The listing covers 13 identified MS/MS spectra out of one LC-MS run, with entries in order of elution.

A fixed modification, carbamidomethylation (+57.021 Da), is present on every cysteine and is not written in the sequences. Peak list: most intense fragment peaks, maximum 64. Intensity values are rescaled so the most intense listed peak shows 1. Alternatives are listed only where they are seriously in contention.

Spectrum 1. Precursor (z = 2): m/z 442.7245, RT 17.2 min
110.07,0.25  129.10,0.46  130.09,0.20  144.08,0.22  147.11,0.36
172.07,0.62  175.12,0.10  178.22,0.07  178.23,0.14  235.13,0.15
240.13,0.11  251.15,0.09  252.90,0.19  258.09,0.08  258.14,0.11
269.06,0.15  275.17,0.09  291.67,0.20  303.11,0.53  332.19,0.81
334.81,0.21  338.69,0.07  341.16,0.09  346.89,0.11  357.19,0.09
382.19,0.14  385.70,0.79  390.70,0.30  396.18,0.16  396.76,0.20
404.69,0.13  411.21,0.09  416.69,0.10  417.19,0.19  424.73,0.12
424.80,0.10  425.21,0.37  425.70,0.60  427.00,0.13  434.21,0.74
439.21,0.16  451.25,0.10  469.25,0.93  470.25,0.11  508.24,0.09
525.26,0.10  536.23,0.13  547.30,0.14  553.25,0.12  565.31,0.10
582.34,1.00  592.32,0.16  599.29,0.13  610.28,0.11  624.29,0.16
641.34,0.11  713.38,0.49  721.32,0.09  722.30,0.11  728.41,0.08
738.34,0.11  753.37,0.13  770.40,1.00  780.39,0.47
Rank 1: NGMLHGQK [confident]
Chemical formula: C36H61N13O11S
Precursor mass error: +1.2 ppm
Matched intensity: 62%
Bond coverage: 7 of 7
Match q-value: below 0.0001
Assigned peaks: immonium H = 110.07, y1-H2O = 129.10, y1-NH3 = 130.09, a2 = 144.08, y1 = 147.11, b2 = 172.07, y4++ = 235.13, int LH = 251.15, y2-NH3 = 258.14, y2 = 275.17, y5++ = 291.67, b3 = 303.11, y3 = 332.19, y6++ = 357.19, y7++ = 385.70, prec-NH3++ = 434.21, y4 = 469.25, b5-NH3 = 536.23, b5 = 553.25, y5-NH3 = 565.31, y5 = 582.34, b6 = 610.28, y6 = 713.38, b7 = 738.34, y7-NH3 = 753.37, y7 = 770.40

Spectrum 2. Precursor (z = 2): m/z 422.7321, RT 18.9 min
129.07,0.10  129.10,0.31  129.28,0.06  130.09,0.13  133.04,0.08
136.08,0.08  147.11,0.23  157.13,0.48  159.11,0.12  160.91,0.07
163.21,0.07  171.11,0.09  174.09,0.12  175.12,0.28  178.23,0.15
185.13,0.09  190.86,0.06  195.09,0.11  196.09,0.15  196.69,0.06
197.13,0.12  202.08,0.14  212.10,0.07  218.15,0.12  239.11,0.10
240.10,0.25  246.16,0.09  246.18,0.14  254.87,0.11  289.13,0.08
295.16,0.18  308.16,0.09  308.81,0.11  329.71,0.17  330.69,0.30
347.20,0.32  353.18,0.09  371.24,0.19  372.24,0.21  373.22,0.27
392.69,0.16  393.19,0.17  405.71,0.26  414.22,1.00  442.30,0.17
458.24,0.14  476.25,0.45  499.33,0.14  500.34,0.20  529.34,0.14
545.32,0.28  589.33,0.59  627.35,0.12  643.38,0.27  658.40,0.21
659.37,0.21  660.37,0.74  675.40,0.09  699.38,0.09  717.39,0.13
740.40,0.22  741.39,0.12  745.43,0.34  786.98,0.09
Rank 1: NSNSPVVK [confident]
Chemical formula: C35H61N11O13
Precursor mass error: +5.5 ppm
Matched intensity: 13%
Bond coverage: 5 of 7
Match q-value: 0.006
Assigned peaks: y1-H2O = 129.10, y1-NH3 = 130.09, y1 = 147.11, a2 = 174.09, b2 = 202.08, y2 = 246.18, y4 = 442.30, y5 = 529.34, y6 = 643.38

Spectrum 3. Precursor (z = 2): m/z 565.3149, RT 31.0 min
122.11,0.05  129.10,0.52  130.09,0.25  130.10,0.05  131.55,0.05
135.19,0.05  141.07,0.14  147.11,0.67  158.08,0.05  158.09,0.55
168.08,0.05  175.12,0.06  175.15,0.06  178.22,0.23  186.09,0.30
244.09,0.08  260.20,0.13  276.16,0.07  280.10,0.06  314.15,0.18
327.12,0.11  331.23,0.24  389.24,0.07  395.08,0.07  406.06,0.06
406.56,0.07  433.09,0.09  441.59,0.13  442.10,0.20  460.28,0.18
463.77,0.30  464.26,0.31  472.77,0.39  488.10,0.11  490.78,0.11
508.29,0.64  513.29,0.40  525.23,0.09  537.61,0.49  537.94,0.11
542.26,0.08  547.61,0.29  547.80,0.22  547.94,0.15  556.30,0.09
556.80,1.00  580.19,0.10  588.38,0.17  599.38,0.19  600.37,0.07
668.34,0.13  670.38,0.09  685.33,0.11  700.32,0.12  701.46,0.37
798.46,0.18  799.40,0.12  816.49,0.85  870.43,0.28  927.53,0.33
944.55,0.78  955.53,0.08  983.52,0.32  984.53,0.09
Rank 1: NAQDLKEAIK [confident]
Chemical formula: C48H84N14O17
Precursor mass error: +1.2 ppm
Matched intensity: 66%
Bond coverage: 9 of 9
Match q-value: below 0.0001
Assigned peaks: y1-H2O = 129.10, y1-NH3 = 130.09, y1 = 147.11, a2 = 158.09, b2-H2O = 168.08, b2 = 186.09, int QD = 244.09, y2 = 260.20, b3 = 314.15, y3 = 331.23, y4 = 460.28, y8-H2O++ = 463.77, y8-NH3++ = 464.26, y8++ = 472.77, y9++ = 508.29, b5-NH3 = 525.23, b5 = 542.26, prec-NH3++ = 556.80, y5 = 588.38, y6 = 701.46, b7 = 799.40, y7 = 816.49, b8 = 870.43, y8-NH3 = 927.53, y8 = 944.55, b9 = 983.52

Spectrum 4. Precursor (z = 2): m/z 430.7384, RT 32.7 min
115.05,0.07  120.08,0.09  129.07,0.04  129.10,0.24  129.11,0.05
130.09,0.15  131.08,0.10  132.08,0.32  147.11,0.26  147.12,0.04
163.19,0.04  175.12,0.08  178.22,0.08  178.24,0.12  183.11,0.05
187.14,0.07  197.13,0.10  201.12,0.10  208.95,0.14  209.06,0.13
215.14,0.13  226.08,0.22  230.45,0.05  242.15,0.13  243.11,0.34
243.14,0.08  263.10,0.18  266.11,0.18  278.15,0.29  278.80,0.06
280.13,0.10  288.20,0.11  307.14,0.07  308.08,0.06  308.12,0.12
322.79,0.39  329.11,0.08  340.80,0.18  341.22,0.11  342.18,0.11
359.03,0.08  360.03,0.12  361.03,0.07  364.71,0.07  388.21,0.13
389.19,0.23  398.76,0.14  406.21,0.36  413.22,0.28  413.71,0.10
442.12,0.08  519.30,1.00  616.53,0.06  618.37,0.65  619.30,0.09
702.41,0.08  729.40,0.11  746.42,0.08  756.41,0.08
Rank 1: NQVIQMK [confident]
Chemical formula: C36H65N11O11S
Precursor mass error: +4.3 ppm
Matched intensity: 48%
Bond coverage: 5 of 6
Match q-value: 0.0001
Assigned peaks: y1-H2O = 129.10, y1-NH3 = 130.09, y1 = 147.11, b2-NH3 = 226.08, int IQ = 242.15, b2 = 243.11, y2 = 278.15, int QVI = 341.22, b3 = 342.18, y3-H2O = 388.21, y3-NH3 = 389.19, y3 = 406.21, y4 = 519.30, y5 = 618.37, y6-NH3 = 729.40

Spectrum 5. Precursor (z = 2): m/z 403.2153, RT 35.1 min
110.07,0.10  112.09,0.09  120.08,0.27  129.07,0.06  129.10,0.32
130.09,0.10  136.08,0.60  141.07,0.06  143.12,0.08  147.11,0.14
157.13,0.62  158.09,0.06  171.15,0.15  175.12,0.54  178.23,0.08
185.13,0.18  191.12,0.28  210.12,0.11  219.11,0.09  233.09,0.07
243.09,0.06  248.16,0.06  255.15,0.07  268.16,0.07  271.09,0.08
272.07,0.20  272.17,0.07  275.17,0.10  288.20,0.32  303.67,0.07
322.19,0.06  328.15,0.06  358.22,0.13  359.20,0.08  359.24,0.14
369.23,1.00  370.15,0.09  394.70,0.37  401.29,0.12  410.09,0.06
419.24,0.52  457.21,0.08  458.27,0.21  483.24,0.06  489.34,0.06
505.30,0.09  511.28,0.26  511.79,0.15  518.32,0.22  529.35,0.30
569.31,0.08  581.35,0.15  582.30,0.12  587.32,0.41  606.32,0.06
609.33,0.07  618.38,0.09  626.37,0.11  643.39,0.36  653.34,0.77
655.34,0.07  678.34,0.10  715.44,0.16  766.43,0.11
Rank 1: AFEVSPR [probable]
Chemical formula: C36H56N10O11
Precursor mass error: +3.8 ppm
Matched intensity: 21%
Bond coverage: 4 of 6
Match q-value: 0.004
Assigned peaks: immonium R-NH3 = 112.09, immonium F = 120.08, y1-NH3 = 158.09, y1 = 175.12, a2 = 191.12, b2 = 219.11, y2-NH3 = 255.15, y2 = 272.17, prec-NH3++ = 394.70, y4 = 458.27, y5-H2O = 569.31, y5 = 587.32

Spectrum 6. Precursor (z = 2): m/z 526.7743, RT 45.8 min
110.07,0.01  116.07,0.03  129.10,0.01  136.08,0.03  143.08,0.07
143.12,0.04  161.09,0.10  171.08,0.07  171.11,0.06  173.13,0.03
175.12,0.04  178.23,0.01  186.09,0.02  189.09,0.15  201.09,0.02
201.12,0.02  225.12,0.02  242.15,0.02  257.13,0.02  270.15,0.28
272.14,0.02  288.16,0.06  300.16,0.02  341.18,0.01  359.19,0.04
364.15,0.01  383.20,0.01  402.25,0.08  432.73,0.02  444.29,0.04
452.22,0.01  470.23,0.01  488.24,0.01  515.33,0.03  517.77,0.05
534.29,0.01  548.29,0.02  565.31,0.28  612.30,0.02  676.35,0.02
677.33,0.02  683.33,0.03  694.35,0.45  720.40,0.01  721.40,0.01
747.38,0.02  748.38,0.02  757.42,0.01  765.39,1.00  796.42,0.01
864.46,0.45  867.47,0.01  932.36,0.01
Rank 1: STVAEYLNR [confident]
Chemical formula: C45H73N13O16
Precursor mass error: +4.0 ppm
Matched intensity: 88%
Bond coverage: 6 of 8
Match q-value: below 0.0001
Assigned peaks: immonium Y = 136.08, int VA-CO = 143.12, a2 = 161.09, b2-H2O = 171.08, int VA = 171.11, int TV-CO = 173.13, y1 = 175.12, b2 = 189.09, int AE = 201.09, int TV = 201.12, b3-H2O = 270.15, y2-NH3 = 272.14, b3 = 288.16, int VAE = 300.16, b4-H2O = 341.18, b4 = 359.19, int AEY = 364.15, y6++ = 383.20, y3 = 402.25, y7++ = 432.73, b5-H2O = 470.23, b5 = 488.24, prec-H2O++ = 517.77, y4-NH3 = 548.29, y4 = 565.31, y5-H2O = 676.35, y5-NH3 = 677.33, y5 = 694.35, y6-H2O = 747.38, y6 = 765.39, y7 = 864.46

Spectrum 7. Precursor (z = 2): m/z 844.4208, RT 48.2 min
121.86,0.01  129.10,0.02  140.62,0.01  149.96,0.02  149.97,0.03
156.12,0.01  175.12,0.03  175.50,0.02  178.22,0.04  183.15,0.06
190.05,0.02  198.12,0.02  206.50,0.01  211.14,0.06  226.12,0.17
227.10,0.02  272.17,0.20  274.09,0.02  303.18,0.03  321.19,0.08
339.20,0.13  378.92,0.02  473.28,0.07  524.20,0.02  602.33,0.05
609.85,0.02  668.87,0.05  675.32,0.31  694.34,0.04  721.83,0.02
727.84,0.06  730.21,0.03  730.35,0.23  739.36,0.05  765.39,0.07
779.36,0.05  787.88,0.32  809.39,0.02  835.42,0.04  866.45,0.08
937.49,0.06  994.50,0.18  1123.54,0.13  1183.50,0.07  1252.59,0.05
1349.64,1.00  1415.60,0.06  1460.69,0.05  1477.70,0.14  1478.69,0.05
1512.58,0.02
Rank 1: LPQPEEGATYEGIQR [confident]
Chemical formula: C73H114N20O26
Precursor mass error: +3.4 ppm
Matched intensity: 79%
Bond coverage: 13 of 14
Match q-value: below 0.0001
Assigned peaks: y1 = 175.12, a2 = 183.15, int PQ-CO = 198.12, b2 = 211.14, int PQ = 226.12, int PE = 227.10, y2 = 303.18, b3-H2O = 321.19, b3 = 339.20, y4 = 473.28, y5 = 602.33, y12++ = 675.32, b6 = 694.34, y13-H2O++ = 730.35, y13++ = 739.36, y6 = 765.39, y14-NH3++ = 779.36, y14++ = 787.88, prec-H2O++ = 835.42, y7 = 866.45, y8 = 937.49, y9 = 994.50, y10 = 1123.54, y11 = 1252.59, y12 = 1349.64, y13 = 1477.70

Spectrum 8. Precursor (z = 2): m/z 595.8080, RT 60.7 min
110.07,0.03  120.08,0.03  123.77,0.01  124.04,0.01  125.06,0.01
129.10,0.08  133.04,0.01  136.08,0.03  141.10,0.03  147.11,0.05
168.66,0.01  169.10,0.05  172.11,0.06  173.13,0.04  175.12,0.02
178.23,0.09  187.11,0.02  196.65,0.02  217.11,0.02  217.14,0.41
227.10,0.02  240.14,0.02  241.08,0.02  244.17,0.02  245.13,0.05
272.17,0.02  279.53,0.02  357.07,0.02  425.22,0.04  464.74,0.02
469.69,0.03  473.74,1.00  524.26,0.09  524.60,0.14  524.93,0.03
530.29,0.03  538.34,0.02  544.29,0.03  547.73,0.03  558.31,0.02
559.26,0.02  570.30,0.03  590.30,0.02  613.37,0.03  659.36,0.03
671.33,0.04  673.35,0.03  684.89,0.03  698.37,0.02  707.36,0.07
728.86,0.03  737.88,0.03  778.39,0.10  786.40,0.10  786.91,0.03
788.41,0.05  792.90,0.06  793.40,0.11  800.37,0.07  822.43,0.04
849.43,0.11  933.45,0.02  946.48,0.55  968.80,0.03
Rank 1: MIPAAHFFEK [confident]
Chemical formula: C57H83N13O13S
Precursor mass error: +5.1 ppm
Matched intensity: 65%
Bond coverage: 7 of 9
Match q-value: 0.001
Assigned peaks: immonium H = 110.07, immonium F = 120.08, y1-H2O = 129.10, int PA-CO = 141.10, y1 = 147.11, int PA = 169.10, a2 = 217.14, int PAA = 240.14, b2 = 245.13, y7++ = 425.22, y8-H2O++ = 464.74, y8++ = 473.74, int PAAHF = 524.26, y9++ = 530.29, y4 = 570.30, int PAAHFF = 671.33, y5 = 707.36, y6 = 778.39, y7 = 849.43, y8 = 946.48

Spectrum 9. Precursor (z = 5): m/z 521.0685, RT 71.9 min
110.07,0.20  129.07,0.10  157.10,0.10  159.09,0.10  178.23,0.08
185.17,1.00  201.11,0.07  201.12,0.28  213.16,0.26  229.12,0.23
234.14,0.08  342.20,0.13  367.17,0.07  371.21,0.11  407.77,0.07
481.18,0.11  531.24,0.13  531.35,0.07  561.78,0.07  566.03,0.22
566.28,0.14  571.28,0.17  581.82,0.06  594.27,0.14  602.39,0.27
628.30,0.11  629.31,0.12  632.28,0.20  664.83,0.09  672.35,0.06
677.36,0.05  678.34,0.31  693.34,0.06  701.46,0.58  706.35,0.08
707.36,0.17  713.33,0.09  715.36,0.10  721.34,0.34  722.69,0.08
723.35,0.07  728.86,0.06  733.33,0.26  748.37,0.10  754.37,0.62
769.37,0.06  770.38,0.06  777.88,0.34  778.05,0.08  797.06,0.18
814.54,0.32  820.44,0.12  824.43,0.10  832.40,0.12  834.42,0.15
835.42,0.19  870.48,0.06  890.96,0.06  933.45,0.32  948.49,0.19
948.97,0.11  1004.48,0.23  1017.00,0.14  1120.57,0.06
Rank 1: IVGAPMHDLLLWNHATVTTCHSK [confident]
Chemical formula: C115H181N33O32S2
Precursor mass error: +2.7 ppm
Matched intensity: 65%
Bond coverage: 19 of 22
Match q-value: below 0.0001
Assigned peaks: immonium H = 110.07, int GA = 129.07, int VG = 157.10, immonium W = 159.09, a2 = 185.17, int TV = 201.12, b2 = 213.16, int DL = 229.12, y2 = 234.14, int DLL = 342.20, y6++ = 367.17, y3 = 371.21, y4 = 531.24, y10++ = 571.28, int PMHDL = 594.27, y11++ = 628.30, y5 = 632.28, y17+++ = 678.34, int PMHDLL = 707.36, y12++ = 721.34, y6 = 733.33, y19+++ = 754.37, y13-NH3++ = 769.37, y13++ = 777.88, y20+++ = 778.05, y21+++ = 797.06, y7 = 832.40, y14++ = 834.42, y15++ = 890.96, y8 = 933.45, y16++ = 948.49, y9 = 1004.48, y17++ = 1017.00

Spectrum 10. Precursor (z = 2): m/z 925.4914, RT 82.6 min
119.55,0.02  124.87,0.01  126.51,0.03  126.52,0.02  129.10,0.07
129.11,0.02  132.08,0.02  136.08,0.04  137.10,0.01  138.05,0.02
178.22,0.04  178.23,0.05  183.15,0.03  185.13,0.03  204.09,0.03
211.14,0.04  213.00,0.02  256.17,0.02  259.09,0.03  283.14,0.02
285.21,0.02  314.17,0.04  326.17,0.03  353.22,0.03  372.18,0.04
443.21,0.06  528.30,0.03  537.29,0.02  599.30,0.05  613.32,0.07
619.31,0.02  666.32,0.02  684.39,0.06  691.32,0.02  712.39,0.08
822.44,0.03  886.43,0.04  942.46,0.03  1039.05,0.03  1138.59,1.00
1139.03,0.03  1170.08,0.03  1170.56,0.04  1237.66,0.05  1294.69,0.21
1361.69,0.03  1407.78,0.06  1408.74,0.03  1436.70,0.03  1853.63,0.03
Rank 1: LAEELGVPVYLYGEAAR [confident]
Chemical formula: C85H132N20O26
Precursor mass error: +3.3 ppm
Matched intensity: 64%
Bond coverage: 8 of 16
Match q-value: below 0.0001
Assigned peaks: immonium Y = 136.08, b2 = 185.13, int EE = 259.09, b3 = 314.17, int EEL = 372.18, b4 = 443.21, b6 = 613.32, y6 = 666.32, a7 = 684.39, b7 = 712.39, y8 = 942.46, y10 = 1138.59, y11 = 1237.66, y12 = 1294.69, y13 = 1407.78

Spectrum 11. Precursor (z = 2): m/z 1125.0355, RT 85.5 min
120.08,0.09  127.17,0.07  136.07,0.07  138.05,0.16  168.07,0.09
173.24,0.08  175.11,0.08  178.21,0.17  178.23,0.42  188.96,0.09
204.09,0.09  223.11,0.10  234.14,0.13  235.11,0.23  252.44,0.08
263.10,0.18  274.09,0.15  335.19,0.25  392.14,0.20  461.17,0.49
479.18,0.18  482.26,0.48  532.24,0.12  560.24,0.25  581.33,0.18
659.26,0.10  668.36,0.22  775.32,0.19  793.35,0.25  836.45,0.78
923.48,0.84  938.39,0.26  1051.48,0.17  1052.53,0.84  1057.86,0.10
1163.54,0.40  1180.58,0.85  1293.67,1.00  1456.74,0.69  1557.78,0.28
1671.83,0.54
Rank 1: DFESVNTYLQESPASVFTSK [confident]
Chemical formula: C100H149N23O36
Precursor mass error: +1.3 ppm
Matched intensity: 84%
Bond coverage: 16 of 19
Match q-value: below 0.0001
Assigned peaks: immonium F = 120.08, immonium Y = 136.07, y2 = 234.14, a2 = 235.11, b2 = 263.10, y3 = 335.19, b3 = 392.14, b4-H2O = 461.17, b4 = 479.18, y4 = 482.26, b5-H2O = 560.24, y5 = 581.33, y6 = 668.36, b7-H2O = 775.32, b7 = 793.35, y8 = 836.45, y9 = 923.48, b8-H2O = 938.39, b9-H2O = 1051.48, y10 = 1052.53, y11-NH3 = 1163.54, y11 = 1180.58, y12 = 1293.67, y13 = 1456.74, y14 = 1557.78, y15 = 1671.83

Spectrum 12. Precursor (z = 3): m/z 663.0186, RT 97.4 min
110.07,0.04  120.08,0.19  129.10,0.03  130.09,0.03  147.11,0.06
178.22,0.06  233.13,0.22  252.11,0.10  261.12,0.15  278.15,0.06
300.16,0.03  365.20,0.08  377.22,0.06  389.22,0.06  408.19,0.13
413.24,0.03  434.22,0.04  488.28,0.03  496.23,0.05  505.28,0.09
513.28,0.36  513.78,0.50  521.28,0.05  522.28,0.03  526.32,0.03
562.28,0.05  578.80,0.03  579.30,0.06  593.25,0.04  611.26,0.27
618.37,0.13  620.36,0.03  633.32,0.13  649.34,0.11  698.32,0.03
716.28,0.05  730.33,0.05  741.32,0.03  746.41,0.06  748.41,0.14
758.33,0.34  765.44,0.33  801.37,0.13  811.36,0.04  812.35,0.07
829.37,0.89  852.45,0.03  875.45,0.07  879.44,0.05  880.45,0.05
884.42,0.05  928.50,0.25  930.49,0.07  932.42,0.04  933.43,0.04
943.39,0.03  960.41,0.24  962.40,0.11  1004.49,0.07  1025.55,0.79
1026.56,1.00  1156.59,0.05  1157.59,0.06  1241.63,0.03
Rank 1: LADLLEQSLEELAQAESK [probable]
Chemical formula: C85H143N21O33
Precursor mass error: +9.2 ppm
Matched intensity: 9%
Bond coverage: 10 of 17
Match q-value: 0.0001
Assigned peaks: y1-H2O = 129.10, y1-NH3 = 130.09, y1 = 147.11, b3 = 300.16, y7-NH3++ = 365.20, b4 = 413.24, y4 = 434.22, b5 = 526.32, y5 = 562.28, y6 = 633.32, y7 = 746.41, b8-H2O = 852.45, y8 = 875.45, y9 = 1004.49, b11 = 1241.63
Likely interfering peptide: HNIMDFAMPYFIQVMK/3 at m/z 662.32, with b2 = 252.11, y2 = 278.15, y3 = 377.22, b4 = 496.23, y4 = 505.28, b5 = 611.26, y5 = 618.37, b6 = 758.33, y6 = 765.44, b7 = 829.37, y7 = 928.50, b8 = 960.41, y8 = 1025.55, y9 = 1156.59

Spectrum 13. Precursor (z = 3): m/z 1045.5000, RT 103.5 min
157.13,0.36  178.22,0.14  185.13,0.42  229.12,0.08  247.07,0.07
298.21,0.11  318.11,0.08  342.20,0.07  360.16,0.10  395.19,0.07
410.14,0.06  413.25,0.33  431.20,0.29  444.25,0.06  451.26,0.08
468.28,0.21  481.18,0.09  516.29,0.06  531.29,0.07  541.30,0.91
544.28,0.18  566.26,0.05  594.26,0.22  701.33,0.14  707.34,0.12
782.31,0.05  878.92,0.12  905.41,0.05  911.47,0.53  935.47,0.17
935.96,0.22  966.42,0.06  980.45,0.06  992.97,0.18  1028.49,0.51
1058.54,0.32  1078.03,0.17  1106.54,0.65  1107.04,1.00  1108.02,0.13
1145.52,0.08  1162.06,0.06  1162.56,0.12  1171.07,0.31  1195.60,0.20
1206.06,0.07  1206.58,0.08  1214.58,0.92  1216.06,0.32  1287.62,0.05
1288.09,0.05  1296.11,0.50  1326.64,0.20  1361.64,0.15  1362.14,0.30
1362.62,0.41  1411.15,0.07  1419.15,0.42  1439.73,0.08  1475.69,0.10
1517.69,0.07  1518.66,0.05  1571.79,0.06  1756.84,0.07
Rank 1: ALIDMYSEGVADLGEMIMHFPLCPPAEK [confident]
Chemical formula: C139H216N32O42S4
Precursor mass error: +4.7 ppm
Matched intensity: 82%
Bond coverage: 20 of 27
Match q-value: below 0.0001
Assigned peaks: a2 = 157.13, b2 = 185.13, int ID = 229.12, int DM = 247.07, b3 = 298.21, int GEM = 318.11, int LID = 342.20, int IDM = 360.16, int PPAE = 395.19, int DMY = 410.14, b4 = 413.25, int LGEM = 431.20, y4 = 444.25, a5 = 516.29, y5 = 541.30, b5 = 544.28, y6 = 701.33, b6 = 707.34, y15++ = 878.92, b8-H2O = 905.41, y8 = 911.47, y16++ = 935.47, y16++ iso1 = 935.96, b9 = 980.45, y17++ = 992.97, y18++ = 1028.49, y9 = 1058.54, y19++ = 1078.03, y20++ = 1106.54, y20++ iso1 = 1107.04, y21-H2O++ = 1162.06, y21-NH3++ = 1162.56, y21++ = 1171.07, y10 = 1195.60, y22-NH3++ = 1206.06, y22++ = 1214.58, y23++ = 1296.11, y11 = 1326.64, y24++ = 1361.64, y24++ iso1 = 1362.14, y25++ = 1419.15, y12 = 1439.73, y26++ = 1475.69, y15 = 1756.84

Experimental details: Proteins were proteolysed with trypsin. Setup: Orbitrap Fusion Lumos, HCD.